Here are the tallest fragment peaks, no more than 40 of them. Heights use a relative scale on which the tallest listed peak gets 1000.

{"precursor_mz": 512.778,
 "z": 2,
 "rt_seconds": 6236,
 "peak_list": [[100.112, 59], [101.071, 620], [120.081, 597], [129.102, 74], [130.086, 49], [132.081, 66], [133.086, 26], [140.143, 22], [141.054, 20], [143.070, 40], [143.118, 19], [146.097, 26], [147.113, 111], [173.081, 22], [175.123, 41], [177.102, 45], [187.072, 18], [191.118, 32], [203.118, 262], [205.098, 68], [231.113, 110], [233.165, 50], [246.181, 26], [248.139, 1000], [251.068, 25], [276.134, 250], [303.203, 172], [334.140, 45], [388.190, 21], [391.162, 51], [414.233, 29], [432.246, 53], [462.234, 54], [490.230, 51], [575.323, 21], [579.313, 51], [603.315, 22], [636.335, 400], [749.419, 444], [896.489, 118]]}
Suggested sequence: no reliable match
Neutral mass: 1023.541 Da

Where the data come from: Species: Homo sapiens. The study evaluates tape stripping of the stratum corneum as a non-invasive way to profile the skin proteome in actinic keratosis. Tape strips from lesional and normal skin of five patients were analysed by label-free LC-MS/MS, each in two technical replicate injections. The protein sample was treated with trypsin for digestion. Instrument = Q Exactive; fragmentation = HCD.